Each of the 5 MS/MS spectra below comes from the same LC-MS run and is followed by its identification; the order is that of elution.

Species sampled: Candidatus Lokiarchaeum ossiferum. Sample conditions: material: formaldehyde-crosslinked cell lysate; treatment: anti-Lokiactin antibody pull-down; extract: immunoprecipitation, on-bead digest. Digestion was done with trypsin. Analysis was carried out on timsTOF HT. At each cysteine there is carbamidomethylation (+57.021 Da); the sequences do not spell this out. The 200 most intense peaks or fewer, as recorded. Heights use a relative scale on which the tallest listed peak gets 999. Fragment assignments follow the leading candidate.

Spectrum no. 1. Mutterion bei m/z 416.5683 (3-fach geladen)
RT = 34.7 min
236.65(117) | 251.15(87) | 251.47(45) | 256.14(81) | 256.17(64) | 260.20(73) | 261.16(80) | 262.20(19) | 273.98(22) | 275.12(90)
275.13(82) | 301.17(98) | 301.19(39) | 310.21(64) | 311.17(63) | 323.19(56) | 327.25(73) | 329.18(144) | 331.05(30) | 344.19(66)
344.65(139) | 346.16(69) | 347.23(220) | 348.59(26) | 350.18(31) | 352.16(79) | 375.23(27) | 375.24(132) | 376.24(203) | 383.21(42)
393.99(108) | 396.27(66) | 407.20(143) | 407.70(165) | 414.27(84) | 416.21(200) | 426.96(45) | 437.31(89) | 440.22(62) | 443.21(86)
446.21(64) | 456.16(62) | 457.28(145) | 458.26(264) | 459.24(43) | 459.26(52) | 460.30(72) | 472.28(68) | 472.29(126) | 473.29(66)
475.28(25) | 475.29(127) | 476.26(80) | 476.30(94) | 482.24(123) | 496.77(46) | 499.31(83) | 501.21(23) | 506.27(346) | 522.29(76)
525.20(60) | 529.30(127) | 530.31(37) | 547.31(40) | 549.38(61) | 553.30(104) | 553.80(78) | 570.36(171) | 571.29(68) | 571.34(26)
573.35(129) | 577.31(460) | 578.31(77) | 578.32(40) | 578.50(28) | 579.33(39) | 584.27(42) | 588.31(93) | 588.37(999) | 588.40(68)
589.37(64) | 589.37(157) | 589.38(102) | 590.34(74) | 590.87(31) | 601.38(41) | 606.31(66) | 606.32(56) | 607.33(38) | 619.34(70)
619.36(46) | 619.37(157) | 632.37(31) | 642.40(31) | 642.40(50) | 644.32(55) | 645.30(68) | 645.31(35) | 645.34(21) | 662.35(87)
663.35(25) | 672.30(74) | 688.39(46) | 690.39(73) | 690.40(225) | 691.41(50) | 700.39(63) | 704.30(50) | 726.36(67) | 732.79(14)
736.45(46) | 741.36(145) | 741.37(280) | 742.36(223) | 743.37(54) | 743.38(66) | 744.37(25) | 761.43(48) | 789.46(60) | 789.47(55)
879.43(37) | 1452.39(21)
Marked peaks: 375.23: y3, 472.29: y4, 236.65: y4 2+, 529.30: y5, 642.40: y6, 789.46: y7, 275.12: b2, 346.16: b3, 459.24: b4, 606.31: b5, 547.31: y10-NH3 2+, 588.31: b5-H2O, 578.32: a5
Possible peptides: {"HHALFIGPSIR": "high, 90%"}
Share of listed intensity explained: 8%
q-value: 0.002
Protein's organism: Candidatus Lokiarchaeum

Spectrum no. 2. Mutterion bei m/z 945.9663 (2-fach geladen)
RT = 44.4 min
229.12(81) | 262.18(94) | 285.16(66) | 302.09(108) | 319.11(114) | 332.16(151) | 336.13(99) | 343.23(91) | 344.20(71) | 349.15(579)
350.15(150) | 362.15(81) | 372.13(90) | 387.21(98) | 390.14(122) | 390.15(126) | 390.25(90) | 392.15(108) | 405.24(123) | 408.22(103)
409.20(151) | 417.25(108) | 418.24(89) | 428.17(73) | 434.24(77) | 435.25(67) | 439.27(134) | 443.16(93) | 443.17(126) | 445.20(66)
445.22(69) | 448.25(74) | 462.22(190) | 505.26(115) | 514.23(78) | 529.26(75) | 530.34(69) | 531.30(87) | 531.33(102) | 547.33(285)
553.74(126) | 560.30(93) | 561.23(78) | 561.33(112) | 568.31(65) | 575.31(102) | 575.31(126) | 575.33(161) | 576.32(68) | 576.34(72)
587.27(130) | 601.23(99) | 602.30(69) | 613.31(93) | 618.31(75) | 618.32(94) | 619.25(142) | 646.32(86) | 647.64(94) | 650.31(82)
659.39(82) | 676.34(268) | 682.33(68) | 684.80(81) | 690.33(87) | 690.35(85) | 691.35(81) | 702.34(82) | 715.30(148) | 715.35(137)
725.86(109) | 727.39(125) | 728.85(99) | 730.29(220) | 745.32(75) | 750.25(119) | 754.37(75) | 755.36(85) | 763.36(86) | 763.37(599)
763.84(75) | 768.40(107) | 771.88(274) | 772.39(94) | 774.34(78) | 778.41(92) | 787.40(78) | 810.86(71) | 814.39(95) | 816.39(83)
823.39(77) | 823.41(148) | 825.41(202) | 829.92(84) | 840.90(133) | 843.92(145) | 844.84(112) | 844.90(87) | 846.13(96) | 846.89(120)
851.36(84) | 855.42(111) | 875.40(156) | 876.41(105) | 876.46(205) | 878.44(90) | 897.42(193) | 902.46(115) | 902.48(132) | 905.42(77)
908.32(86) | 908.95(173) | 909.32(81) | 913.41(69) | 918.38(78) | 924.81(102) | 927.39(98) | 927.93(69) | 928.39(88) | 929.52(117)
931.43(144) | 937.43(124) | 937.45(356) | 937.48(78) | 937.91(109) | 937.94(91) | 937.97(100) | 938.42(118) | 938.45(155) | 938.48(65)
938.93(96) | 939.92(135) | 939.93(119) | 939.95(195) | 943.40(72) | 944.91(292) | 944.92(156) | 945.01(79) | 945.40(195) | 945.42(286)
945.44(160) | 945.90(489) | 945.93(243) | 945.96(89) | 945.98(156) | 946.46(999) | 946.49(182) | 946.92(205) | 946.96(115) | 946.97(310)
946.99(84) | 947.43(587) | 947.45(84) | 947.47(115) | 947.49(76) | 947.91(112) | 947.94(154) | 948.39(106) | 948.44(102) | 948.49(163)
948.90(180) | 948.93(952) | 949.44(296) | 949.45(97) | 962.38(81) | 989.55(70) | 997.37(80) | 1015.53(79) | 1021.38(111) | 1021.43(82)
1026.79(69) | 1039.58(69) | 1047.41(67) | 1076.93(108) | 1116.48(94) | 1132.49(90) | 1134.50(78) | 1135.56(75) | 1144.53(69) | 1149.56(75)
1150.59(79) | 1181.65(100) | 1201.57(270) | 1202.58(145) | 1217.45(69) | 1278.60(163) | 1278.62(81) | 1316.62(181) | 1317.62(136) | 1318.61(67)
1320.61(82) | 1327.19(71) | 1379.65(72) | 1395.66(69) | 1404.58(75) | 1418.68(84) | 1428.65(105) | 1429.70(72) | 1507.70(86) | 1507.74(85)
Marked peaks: 417.25: y3, 530.34: y4, 1015.53: y8, 1144.53: y9, 1201.57: y10, 1316.62: y11, 1429.70: y12, 715.35: y12 2+, 771.88: y13 2+, 349.15: b3, 462.22: b4, 575.31: b5, 690.35: b6, 763.37: y13-NH3 2+, 844.90: y14-NH3 2+, 445.20: b4-NH3, 434.24: a4, 937.45: prec-NH3 2+, 945.96: prec 2+, 576.32: b5 isotope, 1202.58: y10 isotope, 1317.62: y11 isotope, 1318.61: y11 2nd isotope
Possible peptides: {"ANYLIDGENNQELELR": "high, 90%"}
Share of listed intensity explained: 15%
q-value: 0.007
Protein's organism: Candidatus Lokiarchaeum

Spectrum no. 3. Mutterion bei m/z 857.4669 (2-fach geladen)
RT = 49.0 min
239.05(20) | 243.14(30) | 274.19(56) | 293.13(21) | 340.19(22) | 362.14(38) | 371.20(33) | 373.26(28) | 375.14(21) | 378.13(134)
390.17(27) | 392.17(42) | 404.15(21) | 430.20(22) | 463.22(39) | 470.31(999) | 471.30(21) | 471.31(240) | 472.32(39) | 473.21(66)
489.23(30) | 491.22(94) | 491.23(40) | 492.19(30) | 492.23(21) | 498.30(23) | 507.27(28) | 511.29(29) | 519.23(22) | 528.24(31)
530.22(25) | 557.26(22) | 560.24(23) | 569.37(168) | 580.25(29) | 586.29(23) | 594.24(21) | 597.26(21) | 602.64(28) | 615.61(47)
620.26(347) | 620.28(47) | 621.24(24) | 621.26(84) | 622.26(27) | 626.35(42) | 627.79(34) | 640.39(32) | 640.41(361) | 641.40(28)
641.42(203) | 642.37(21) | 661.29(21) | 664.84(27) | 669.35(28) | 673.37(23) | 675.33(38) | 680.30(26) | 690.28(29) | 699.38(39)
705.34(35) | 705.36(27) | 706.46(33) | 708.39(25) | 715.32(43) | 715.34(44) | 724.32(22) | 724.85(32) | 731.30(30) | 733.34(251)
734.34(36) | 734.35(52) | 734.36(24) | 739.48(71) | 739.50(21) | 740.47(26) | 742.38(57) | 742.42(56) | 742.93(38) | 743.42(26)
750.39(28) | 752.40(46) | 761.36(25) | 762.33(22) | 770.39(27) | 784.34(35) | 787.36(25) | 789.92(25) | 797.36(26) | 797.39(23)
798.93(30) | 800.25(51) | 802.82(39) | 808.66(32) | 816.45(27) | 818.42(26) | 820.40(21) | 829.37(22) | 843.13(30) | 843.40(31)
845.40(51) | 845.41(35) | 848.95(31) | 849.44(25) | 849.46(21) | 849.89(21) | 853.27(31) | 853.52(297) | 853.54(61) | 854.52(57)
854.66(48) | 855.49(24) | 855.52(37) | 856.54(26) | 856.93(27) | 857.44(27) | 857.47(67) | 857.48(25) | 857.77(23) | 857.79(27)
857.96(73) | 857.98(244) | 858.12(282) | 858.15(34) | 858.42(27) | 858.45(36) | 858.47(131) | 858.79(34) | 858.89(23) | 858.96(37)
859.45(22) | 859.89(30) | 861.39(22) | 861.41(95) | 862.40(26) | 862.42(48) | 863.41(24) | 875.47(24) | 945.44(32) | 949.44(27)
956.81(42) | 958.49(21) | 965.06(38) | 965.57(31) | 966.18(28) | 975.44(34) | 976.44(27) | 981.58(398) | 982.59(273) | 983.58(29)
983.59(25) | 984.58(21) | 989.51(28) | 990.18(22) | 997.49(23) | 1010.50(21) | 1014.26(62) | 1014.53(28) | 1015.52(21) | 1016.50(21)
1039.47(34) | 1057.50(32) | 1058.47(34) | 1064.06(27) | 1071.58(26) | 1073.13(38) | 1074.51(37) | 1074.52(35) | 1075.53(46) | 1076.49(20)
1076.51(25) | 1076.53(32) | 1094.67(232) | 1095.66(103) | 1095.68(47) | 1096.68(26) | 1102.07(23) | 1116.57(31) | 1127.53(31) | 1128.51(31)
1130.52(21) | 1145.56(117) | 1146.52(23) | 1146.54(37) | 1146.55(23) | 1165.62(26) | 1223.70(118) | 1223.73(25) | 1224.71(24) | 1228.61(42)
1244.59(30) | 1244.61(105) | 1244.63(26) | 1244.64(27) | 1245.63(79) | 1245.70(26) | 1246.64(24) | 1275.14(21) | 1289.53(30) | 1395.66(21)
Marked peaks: 274.19: y2, 373.26: y3, 470.31: y4, 569.37: y5, 640.41: y6, 739.48: y7, 853.52: y8, 981.58: y9, 1094.67: y10, 1223.70: y11, 742.42: y13 2+, 378.13: b3, 491.22: b4, 620.26: b5, 733.34: b6, 861.41: b7, 975.44: b8, 1074.51: b9, 1145.56: b10, 1244.61: b11, 473.21: b4-H2O, 715.34: b6-H2O, 843.40: b7-H2O, 1057.50: b9-NH3, 1127.53: b10-H2O, 1128.51: b10-NH3, 463.22: a4, 848.95: prec-NH3 2+, 857.47: prec 2+, 471.31: y4 isotope, 472.32: y4 2nd isotope, 621.26: b5 isotope, 641.42: y6 isotope, 734.35: b6 isotope, 849.46: prec-NH3 2+ isotope, 854.52: y8 isotope, 862.40: b7 isotope, 862.42: b7 isotope, 863.41: b7 2nd isotope, 976.44: b8 isotope, 982.59: y9 isotope, 983.59: y9 2nd isotope, 1095.68: y10 isotope, 1096.68: y10 2nd isotope, 1146.55: b10 isotope, 1224.71: y11 isotope, 1245.63: b11 isotope, 1246.64: b11 2nd isotope
Possible peptides: {"TEM[Oxidation]LEIQNVAVPVVR": "very high, 99%"}
Share of listed intensity explained: 53%
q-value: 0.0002
Protein's organism: Candidatus Lokiarchaeum

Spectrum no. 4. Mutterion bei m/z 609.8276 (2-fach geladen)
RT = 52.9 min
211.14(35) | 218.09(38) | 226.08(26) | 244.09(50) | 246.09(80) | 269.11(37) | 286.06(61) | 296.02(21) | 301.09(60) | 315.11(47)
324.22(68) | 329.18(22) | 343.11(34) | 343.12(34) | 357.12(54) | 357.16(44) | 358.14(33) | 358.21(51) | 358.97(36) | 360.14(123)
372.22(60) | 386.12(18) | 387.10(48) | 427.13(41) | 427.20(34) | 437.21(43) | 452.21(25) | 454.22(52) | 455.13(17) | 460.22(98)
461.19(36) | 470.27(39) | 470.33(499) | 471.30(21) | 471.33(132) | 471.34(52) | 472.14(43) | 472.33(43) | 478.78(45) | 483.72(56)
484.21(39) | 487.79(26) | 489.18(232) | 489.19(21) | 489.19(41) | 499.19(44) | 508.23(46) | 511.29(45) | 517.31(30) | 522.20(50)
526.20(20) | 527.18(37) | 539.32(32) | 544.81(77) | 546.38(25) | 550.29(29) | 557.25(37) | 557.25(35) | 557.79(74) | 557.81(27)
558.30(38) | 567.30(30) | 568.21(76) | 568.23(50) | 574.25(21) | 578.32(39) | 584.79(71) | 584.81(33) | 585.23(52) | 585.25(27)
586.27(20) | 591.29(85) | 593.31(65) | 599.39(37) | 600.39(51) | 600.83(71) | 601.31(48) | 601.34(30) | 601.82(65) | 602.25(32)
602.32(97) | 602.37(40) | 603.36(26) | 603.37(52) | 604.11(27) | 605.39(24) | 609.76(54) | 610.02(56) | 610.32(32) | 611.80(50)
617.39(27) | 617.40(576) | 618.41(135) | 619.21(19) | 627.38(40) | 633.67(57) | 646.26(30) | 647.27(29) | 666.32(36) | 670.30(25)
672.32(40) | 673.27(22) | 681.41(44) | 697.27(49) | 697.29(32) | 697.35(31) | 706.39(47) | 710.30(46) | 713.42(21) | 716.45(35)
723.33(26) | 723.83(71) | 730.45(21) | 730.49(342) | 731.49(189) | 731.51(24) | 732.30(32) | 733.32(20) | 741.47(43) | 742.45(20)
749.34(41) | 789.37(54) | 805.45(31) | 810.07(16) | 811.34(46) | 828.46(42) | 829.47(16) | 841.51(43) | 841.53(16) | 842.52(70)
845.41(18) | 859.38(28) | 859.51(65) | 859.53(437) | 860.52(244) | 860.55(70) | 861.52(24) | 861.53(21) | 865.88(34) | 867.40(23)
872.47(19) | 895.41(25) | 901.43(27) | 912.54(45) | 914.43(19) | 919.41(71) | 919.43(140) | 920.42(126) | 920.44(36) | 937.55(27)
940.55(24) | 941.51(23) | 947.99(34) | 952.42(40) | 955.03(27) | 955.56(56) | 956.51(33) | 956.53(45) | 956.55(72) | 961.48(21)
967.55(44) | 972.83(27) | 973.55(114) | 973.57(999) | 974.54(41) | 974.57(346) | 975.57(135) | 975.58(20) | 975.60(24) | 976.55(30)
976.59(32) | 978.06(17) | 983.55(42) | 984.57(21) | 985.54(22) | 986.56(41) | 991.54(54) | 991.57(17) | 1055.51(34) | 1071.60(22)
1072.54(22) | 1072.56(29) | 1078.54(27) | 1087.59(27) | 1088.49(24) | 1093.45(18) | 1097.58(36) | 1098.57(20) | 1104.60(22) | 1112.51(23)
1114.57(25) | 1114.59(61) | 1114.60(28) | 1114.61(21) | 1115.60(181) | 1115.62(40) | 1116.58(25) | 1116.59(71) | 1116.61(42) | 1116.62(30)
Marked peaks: 470.33: y4, 617.40: y5, 730.49: y6, 859.53: y7, 973.57: y8, 1104.60: y9, 246.09: b2, 360.14: b3, 489.18: b4, 602.25: b5, 749.34: b6, 1072.56: b9, 600.39: y5-NH3, 841.51: y7-H2O, 842.52: y7-NH3, 955.56: y8-H2O, 956.55: y8-NH3, 478.78: y8-NH3 2+, 1087.59: y9-NH3, 343.11: b3-NH3, 472.14: b4-NH3, 585.23: b5-NH3, 732.30: b6-NH3, 1055.51: b9-NH3, 218.09: a2, 600.83: prec-H2O 2+, 601.31: prec-NH3 2+, 471.33: y4 isotope, 618.41: y5 isotope, 731.49: y6 isotope, 974.57: y8 isotope, 975.57: y8 2nd isotope
Possible peptides: {"NMNEIFPIIK": "very high, 99%"}
Share of listed intensity explained: 42%
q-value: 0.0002
Protein's organism: Candidatus Lokiarchaeum

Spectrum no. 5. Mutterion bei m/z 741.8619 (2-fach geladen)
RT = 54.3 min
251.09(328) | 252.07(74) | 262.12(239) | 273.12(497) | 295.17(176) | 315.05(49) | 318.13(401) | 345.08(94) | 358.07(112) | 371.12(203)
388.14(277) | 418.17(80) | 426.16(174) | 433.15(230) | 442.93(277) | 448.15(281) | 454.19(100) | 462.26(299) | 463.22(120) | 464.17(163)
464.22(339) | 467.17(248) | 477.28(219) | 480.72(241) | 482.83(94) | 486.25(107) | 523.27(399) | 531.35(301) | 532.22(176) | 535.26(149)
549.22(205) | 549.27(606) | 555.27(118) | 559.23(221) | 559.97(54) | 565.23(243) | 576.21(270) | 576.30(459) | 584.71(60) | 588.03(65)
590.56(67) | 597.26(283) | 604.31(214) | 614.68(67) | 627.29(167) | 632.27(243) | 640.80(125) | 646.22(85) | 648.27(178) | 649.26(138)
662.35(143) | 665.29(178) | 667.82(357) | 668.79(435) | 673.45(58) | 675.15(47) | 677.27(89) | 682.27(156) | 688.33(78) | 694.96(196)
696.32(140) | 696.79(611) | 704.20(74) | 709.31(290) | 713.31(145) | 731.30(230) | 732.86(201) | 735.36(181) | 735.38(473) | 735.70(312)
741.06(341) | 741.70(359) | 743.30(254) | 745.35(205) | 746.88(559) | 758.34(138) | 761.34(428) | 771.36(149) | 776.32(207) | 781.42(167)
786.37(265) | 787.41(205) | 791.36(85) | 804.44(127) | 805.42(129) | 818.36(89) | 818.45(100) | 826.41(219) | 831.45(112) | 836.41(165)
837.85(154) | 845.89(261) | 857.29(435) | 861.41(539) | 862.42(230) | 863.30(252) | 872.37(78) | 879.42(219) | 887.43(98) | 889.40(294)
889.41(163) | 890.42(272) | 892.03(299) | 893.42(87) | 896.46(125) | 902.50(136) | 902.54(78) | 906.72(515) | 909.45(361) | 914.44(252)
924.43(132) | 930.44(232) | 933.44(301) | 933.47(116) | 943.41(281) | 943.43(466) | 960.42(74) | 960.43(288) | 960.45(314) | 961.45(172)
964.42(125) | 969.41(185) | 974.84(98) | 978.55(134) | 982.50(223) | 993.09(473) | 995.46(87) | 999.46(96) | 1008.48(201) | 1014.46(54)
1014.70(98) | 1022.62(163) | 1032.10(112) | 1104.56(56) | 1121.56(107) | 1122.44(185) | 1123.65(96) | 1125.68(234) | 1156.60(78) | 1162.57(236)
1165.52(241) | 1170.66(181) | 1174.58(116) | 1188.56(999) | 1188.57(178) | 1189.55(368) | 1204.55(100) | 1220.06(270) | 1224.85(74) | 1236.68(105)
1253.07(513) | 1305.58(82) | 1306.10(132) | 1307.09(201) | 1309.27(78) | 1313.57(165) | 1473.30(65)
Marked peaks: 295.17: y2, 523.27: y4, 982.50: y8, 648.27: b6, 776.32: b7, 889.41: b8, 960.45: b9, 1188.56: b11, 576.30: y5-H2O, 818.45: y7-NH3, 872.37: b8-NH3, 943.41: b9-NH3, 861.41: a8, 732.86: prec-H2O 2+, 862.42: a8 isotope, 961.45: b9 isotope, 1189.55: b11 isotope
Possible peptides: {"ISQGDM[Oxidation]QLAIDYL": "high, 90%"}
Share of listed intensity explained: 15%
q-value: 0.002